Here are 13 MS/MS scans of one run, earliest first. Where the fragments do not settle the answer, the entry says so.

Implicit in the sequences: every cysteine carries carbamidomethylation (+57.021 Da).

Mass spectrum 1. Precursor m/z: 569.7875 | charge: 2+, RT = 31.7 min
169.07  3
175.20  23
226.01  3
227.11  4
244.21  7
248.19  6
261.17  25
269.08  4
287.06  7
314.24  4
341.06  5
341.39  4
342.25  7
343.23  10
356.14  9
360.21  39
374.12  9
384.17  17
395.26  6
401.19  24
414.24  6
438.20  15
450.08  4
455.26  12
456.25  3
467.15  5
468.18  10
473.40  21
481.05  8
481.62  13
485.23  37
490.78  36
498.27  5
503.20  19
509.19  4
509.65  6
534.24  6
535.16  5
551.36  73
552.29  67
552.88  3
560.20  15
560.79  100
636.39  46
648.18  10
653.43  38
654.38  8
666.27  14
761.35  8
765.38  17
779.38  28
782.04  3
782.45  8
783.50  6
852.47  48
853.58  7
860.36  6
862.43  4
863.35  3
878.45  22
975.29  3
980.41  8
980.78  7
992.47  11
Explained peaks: 261.17 y2 +NK | 360.21 y3 +V | 473.40 y4 +I | 636.39 y5 +Y | 765.38 y6 +E | 852.47 y7 +S | 490.78 y8^2 +Q | 287.06 b3 +GTQ | 374.12 b4 +S | 503.20 b5 +E | 666.27 b6 +Y | 779.38 b7 +I | 878.45 b8 +V | 992.47 b9 +N | 244.21 y2-17 | 342.25 y3-18 | 343.23 y3-17 | 455.26 y4-18 | 269.08 b3-18 | 356.14 b4-18 | 485.23 b5-18 | 648.18 b6-18 | 761.35 b7-18 | 860.36 b8-18 | 560.79 precursor-18^2 | 853.58 y7 13C
Possible sequences:
  GTQSEYIVNK, probability 99%
PTMs: none | Bonds covered: 8 of 9 | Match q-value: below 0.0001 | Source protein: UMP-CMP kinase (AB1Y20_013630, A0AB34IH69) | Protein positions: 103-112 | Taxon: Prymnesium parvum

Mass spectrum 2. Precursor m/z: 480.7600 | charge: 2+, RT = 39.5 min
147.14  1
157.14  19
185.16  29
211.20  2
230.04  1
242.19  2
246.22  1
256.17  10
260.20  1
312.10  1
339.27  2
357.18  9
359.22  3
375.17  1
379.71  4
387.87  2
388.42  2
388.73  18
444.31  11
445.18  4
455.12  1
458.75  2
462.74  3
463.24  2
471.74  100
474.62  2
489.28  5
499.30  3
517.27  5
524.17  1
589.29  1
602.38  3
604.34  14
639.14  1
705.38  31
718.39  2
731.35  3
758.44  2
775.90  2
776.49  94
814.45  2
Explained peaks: 147.14 y1 +K | 260.20 y2 +L | 444.31 y4 +PS | 604.34 y5 +C | 705.38 y6 +T | 776.49 y7 +A | 388.73 y7^2 | 185.16 b2 +AL | 256.17 b3 +A | 357.18 b4 +T | 517.27 b5 +C | 814.45 b8 +PSL | 758.44 y7-18 | 379.71 y7-18^2 | 499.30 b5-18 | 157.14 a2 | 489.28 a5 | 471.74 precursor-18^2
Possible sequences:
  ALATCPSLK, probability 99%
PTMs: only the fixed ones | Bonds covered: 6 of 8 | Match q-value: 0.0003 | Source protein: SEC63 domain-containing protein (AB1Y20_009660, A0AB34K2R6) | Protein positions: 71-79 | Taxon: Prymnesium parvum

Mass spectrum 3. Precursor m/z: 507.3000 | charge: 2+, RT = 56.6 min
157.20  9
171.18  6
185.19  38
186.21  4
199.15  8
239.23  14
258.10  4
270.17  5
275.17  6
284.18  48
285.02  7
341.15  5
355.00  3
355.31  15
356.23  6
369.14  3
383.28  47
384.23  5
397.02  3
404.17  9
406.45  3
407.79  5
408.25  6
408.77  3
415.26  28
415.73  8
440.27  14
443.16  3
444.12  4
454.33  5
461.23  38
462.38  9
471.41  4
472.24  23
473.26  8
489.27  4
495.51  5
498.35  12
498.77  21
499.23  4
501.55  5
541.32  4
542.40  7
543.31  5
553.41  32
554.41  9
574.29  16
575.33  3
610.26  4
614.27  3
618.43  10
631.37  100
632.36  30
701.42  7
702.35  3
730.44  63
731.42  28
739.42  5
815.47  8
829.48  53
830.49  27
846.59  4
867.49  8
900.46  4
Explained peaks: 275.17 y2 +QK | 404.17 y3 +E | 461.23 y4 +G | 574.29 y5 +L | 631.37 y6 +G | 730.44 y7 +V | 829.48 y8 +V | 415.26 y8^2 | 900.46 y9 +A | 185.19 b2 +LA | 284.18 b3 +V | 383.28 b4 +V | 440.27 b5 +G | 553.41 b6 +L | 739.42 b8 +GE | 867.49 b9 +Q | 258.10 y2-17 | 443.16 y4-18 | 444.12 y4-17 | 614.27 y6-17 | 157.20 a2 | 355.31 a4 | 498.35 precursor-18^2 | 384.23 b4 13C | 462.38 y4 13C | 554.41 b6 13C | 575.33 y5 13C | 632.36 y6 13C | 731.42 y7 13C | 830.49 y8 13C
Possible sequences:
  LAVVGLGEQK, probability 99%
PTMs: none | Bonds covered: 9 of 9 | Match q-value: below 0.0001 | Source protein: Cytosol aminopeptidase domain-containing protein (AB1Y20_015781, A0AB34K1E9) | Protein positions: 715-724 | Taxon: Prymnesium parvum

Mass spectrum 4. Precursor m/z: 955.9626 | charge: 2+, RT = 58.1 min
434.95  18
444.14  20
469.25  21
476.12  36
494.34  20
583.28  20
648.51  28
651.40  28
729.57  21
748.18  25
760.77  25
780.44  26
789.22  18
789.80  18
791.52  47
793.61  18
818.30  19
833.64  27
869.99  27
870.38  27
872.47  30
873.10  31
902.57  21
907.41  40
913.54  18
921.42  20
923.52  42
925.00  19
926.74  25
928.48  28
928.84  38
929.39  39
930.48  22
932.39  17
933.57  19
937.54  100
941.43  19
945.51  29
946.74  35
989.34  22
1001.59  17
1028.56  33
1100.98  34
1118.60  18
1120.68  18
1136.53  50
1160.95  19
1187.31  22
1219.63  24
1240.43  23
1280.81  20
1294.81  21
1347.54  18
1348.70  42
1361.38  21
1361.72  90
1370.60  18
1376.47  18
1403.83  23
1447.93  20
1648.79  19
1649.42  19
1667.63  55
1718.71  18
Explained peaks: 1136.53 y11 | 1361.72 y13 +PK | 872.47 b8 | 1403.83 b14 | 1667.63 b16 +TY | 1118.60 y11-18 | 941.43 b9-18 | 946.74 precursor-18^2
Possible sequences:
  SFVSEPKPSMGGAQTYPK, probability 90%
PTMs: none | Bonds covered: 5 of 17 | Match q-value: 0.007 | Source protein: xanthine dehydrogenase (AB1Y20_010508, A0AB34ISG0) | Protein positions: 590-607 | Taxon: Prymnesium parvum

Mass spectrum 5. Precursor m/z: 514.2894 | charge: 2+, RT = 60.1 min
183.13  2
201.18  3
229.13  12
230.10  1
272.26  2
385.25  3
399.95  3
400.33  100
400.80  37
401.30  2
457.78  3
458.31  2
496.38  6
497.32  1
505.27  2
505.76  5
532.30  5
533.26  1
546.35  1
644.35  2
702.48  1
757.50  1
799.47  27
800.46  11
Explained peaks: 532.30 y5 | 799.47 y8 +PGI | 400.33 y8^2 | 457.78 y9^2 +D | 229.13 b2 +ID | 496.38 b5 +PGI | 201.18 a2 | 497.32 b5 13C | 533.26 y5 13C | 800.46 y8 13C
Possible sequences:
  IDPGIGNLTK, probability 90%
PTMs: none | Bonds covered: 3 of 9 | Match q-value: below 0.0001 | Source protein: Phospholipid scramblase (AB1Y20_023090, A0AB34JD31) | Protein positions: 7-16 | Taxon: Prymnesium parvum

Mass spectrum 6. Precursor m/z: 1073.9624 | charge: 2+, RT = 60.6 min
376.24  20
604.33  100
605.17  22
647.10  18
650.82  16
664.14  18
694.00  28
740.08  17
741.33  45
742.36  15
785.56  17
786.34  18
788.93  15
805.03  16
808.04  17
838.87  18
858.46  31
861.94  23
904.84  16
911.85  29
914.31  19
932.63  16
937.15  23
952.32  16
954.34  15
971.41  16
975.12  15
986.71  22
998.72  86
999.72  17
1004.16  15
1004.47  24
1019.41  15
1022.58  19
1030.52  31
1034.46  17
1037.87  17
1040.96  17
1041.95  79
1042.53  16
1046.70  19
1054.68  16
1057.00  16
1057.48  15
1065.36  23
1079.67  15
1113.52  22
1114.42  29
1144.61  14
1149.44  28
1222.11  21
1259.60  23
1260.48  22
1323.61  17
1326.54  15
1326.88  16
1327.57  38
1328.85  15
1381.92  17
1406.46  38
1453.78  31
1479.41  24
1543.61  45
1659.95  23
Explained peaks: 604.33 y5 | 741.33 y6 +H | 998.72 y9 +SGL | 1113.52 y10 +D | 1453.78 y13 +QPD | 858.46 y15^2 +M[+15.9949]D | 1034.46 b9 | 1149.44 b10 +D | 1406.46 b13 +SGL | 1543.61 b14 +H | 605.17 y5 13C | 742.36 y6 13C | 999.72 y9 13C
Possible sequences:
  ISACM[+15.9949]DQPDDSGLHPFQGR, probability 90%
PTMs: oxidation on M5 | Bonds covered: 6 of 18 | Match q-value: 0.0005 | Source protein: GH16 domain-containing protein (AB1Y20_021127, A0AB34JIR1) | Protein positions: 192-210 | Taxon: Prymnesium parvum

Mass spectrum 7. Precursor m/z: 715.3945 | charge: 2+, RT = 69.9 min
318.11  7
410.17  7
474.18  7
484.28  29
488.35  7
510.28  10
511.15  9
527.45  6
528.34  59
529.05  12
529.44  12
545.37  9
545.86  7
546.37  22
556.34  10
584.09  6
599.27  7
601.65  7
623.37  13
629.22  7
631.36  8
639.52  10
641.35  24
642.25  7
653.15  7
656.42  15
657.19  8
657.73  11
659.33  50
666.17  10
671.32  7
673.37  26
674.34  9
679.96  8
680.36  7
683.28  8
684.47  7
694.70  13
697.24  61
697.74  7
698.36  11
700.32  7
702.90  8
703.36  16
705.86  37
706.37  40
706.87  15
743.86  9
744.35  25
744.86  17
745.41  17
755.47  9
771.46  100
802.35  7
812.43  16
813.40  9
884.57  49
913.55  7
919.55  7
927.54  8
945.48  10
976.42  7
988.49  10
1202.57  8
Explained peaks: 474.18 y5 | 771.46 y8 +PSI | 884.57 y9 +L | 546.37 b5 | 659.33 b6 +L | 656.42 y7-18 | 528.34 b5-18 | 641.35 b6-18 | 631.36 a6 | 706.37 precursor-18^2 | 642.25 b6-18 13C
Possible sequences:
  ITTTELPSINAAAK, probability 90%
PTMs: none | Bonds covered: 3 of 13 | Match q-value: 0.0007 | Source protein: CCR4-NOT transcription complex subunit 3 (AB1Y20_000584, A0AB34K8F4) | Protein positions: 298-311 | Taxon: Prymnesium parvum

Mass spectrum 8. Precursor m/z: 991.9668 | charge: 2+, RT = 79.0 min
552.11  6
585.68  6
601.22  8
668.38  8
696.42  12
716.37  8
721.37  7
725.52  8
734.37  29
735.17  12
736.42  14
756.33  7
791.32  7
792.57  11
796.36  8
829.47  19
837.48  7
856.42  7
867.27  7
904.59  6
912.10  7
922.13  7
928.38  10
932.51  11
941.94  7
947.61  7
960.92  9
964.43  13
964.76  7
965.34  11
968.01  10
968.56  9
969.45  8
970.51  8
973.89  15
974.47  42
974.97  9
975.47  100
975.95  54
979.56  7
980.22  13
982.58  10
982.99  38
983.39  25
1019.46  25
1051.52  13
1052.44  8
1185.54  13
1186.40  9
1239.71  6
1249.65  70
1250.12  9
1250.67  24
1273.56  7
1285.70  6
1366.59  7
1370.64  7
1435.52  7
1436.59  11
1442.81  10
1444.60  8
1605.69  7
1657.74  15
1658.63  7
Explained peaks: 964.43 y9 | 1051.52 y10 +S | 1249.65 y12 +PT | 734.37 b7 | 932.51 b9 +PT | 1019.46 b10 +S | 1442.81 b14 | 1605.69 b15 +Y | 736.42 y7-18 | 947.61 y9-17 | 601.22 b6-18 | 716.37 b7-18 | 982.99 precursor-18^2 | 1052.44 y10 13C
Possible sequences:
  GPYTEADPTSPLNVYGSSK, probability 90%
PTMs: none | Bonds covered: 5 of 18 | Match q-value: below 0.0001 | Source protein: RmlD-like substrate binding domain-containing protein (AB1Y20_015939, A0AB34JY56) | Protein positions: 309-327 | Taxon: Prymnesium parvum

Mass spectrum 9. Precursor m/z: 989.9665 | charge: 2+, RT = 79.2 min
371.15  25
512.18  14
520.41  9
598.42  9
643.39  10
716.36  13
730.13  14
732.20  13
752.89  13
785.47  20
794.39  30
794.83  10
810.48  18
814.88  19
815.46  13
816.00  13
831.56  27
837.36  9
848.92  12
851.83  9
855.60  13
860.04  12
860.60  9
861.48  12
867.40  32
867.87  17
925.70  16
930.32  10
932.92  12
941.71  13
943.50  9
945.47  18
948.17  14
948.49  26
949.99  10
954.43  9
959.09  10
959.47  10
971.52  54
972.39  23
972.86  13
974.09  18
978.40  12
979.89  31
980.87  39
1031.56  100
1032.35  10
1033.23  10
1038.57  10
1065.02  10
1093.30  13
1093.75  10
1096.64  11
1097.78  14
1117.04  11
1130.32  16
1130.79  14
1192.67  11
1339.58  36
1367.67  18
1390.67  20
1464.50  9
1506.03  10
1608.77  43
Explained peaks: 716.36 y6 | 831.56 y7 +D | 1031.56 y9 +SI | 1130.79 y10 +V | 794.39 y15^2 | 948.49 b9 | 930.32 b9-18 | 980.87 precursor-18^2
Possible sequences:
  LYDPDSGTVSIDGQDIQR, probability 90%
PTMs: none | Bonds covered: 5 of 17 | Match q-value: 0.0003 | Source protein: ATP-dependent transporter ycf16 (AB1Y20_011641, A0AB34IKD3) | Protein positions: 475-492 | Taxon: Prymnesium parvum

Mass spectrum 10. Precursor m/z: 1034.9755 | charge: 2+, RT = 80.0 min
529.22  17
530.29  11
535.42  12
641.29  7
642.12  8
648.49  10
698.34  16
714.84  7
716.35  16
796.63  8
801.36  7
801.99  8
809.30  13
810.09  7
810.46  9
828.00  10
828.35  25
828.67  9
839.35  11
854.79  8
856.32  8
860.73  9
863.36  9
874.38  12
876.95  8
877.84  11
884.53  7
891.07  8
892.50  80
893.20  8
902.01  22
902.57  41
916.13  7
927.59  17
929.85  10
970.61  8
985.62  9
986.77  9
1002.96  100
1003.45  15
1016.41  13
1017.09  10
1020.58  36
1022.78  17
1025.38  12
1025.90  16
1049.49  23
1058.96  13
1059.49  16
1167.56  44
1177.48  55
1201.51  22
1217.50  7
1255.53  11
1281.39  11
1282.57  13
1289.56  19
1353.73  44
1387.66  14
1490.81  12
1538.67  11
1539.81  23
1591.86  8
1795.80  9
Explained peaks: 648.49 y6 | 892.50 y8 +PM[+15.9949] | 1020.58 y9 +Q | 1167.56 y10 +F | 1353.73 y11 +W | 1490.81 y12 +H | 1591.86 y13 +T | 796.63 y13^2 | 877.84 y14^2 +Y | 927.59 y15^2 +V | 716.35 b7 | 902.57 b8 +W | 1049.49 b9 +F | 1177.48 b10 +Q | 1795.80 b16 | 1003.45 y9-17 | 698.34 b7-18 | 884.53 b8-18 | 874.38 a8 or y8-18 | 1025.90 precursor-18^2
Possible sequences:
  GASVYTHWFQPM[+15.9949]GSTEVR, probability 99%
PTMs: oxidation on M12 | Bonds covered: 10 of 17 | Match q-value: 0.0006 | Source protein: GS catalytic domain-containing protein (AB1Y20_014018, A0AB34II45) | Protein positions: 84-101 | Taxon: Prymnesium parvum

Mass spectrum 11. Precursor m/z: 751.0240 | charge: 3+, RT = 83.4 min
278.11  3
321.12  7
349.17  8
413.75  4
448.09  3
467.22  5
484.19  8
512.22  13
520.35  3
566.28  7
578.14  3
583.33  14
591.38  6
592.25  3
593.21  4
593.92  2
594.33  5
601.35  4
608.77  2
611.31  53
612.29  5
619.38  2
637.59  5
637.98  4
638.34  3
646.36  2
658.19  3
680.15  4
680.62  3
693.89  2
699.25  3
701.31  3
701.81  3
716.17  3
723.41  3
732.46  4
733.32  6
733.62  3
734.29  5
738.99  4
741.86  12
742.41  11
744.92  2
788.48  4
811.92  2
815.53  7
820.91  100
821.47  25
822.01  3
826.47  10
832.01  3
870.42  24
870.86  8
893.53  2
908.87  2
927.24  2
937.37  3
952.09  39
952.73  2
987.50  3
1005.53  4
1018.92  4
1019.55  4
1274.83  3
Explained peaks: 601.35 y5 | 826.47 y7 +PK | 413.75 y7^2 | 820.91 y14^2 | 870.42 y15^2 +V | 952.09 y16^2 +Y | 987.50 y17^2 +A | 278.11 b3 +YGG | 349.17 b4 +A | 512.22 b5 +Y | 611.31 b6 +V | 821.47 b8 +PI | 583.33 y5-18 or a6 | 612.29 b6 13C
Possible sequences:
  YGGAYVPIDLCTDPKPDVDR, probability 90%
PTMs: only the fixed ones | Bonds covered: 7 of 19 | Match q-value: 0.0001 | Source protein: Ubiquinol-cytochrome C reductase hinge domain-containing protein (AB1Y20_020335, A0AB34JTB6) | Protein positions: 6-25 | Taxon: Prymnesium parvum

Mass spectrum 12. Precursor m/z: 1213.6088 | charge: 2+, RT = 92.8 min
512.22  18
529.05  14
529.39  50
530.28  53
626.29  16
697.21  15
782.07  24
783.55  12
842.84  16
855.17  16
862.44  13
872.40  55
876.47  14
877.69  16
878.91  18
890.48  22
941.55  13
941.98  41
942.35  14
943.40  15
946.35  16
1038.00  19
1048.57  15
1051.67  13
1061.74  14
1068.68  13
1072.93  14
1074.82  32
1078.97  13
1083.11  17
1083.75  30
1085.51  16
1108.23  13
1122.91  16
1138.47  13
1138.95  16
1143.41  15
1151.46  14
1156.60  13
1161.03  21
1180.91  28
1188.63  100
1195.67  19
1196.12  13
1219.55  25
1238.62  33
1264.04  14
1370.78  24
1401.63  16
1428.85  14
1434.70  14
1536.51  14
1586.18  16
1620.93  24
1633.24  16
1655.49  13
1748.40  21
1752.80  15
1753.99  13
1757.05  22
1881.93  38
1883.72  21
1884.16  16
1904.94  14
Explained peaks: 1188.63 y11 | 1401.63 y13 +NV | 872.40 y16^2 +VEL | 512.22 b5 | 783.55 b8 +GDV | 1238.62 b12 | 1752.80 b17 | 943.40 y9-17 | 1753.99 b17 13C
Possible sequences:
  VPTVDGDVELNVPMGTQPSTTIR, probability 55%
  another sequence or form, probability 45%

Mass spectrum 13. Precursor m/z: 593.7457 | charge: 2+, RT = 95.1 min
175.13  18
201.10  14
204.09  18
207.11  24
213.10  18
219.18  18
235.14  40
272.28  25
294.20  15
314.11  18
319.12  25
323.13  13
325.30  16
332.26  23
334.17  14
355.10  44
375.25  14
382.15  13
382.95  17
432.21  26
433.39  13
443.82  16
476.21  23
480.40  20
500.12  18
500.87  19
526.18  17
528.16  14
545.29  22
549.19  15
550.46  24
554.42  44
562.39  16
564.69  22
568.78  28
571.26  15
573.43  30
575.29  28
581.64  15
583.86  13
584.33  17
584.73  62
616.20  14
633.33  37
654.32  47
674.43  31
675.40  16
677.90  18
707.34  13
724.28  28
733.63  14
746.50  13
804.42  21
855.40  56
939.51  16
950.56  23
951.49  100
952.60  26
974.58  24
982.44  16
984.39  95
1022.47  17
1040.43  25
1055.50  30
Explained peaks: 294.20 y2 +FK | 480.40 y3 +W | 724.28 y5 +ED | 855.40 y6 +M | 984.39 y7 +E | 1055.50 y8 +A | 332.26 b3 +MAE | 1040.43 b8 | 314.11 b3-18 | 1022.47 b8-18 | 175.13 a2 | 707.34 b6 or y5-17 | 584.73 precursor-18^2
Possible sequences:
  MAEMEDWFK, probability 99%
PTMs: none | Bonds covered: 7 of 8 | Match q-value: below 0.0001 | Source protein: Uncharacterized protein (AB1Y20_000966, A0AB34KA33) | Protein positions: 226-234 | Taxon: Prymnesium parvum

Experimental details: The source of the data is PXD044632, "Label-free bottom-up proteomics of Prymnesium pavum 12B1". This one is from Prymnesium parvum. Digestion protease: trypsin. These are CID spectra acquired on Orbitrap Fusion. Low-resolution MS/MS; allow 0.5 m/z on fragment masses.